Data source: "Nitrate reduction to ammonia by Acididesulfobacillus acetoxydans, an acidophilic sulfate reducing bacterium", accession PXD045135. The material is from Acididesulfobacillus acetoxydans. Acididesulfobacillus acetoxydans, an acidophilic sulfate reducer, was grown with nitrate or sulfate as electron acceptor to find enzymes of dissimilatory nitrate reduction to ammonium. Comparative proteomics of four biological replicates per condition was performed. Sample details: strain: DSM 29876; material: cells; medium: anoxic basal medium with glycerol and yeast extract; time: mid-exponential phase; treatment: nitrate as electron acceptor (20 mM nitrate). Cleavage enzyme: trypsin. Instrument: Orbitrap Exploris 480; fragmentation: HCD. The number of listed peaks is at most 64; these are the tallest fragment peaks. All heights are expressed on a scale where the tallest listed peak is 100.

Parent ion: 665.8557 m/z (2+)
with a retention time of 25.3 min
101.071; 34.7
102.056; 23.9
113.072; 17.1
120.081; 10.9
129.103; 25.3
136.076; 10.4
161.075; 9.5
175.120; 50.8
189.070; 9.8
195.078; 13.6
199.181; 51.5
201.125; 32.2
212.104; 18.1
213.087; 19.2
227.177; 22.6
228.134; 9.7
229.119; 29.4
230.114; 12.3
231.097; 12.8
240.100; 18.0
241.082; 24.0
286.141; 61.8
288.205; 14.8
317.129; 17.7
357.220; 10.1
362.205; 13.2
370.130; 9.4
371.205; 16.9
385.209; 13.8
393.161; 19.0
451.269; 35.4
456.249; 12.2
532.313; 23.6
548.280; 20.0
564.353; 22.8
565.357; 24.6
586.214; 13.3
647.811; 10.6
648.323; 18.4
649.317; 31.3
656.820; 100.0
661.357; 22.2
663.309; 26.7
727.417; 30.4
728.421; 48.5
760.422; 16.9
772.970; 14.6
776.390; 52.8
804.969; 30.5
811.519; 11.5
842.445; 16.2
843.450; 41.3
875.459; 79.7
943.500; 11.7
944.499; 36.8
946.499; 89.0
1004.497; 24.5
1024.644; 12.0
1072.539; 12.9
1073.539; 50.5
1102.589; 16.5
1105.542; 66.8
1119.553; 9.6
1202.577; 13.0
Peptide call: DLGVAVLDNSTAR
Confidence: very high, 99%
PTMs: none
Molecular formula: C55H95N17O21
Theoretical neutral mass: 1329.6888 Da
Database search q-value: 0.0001
Neutral mass: 1329.697 Da
Order not fixed by the main ion series: D1-L2, N9-A12
Explained peaks: {"175.12": "y1+", "201.13": "a2+", "228.13": "internal GVA", "229.12": "b2+", "286.14": "b3+", "385.21": "b4+", "456.25": "b5+", "548.28": "y5+", "663.31": "y6+", "776.39": "y7+", "875.46": "y8+", "946.50": "y9+", "1102.59": "y11+"}
Probably co-isolated: QEETDYLYLR, charge 2, m/z 665.32; its peaks: y2+ 288.21, y3+ 451.27, y4+ 564.35, y5+ 727.42, y6+ 842.45, y8+ 1072.54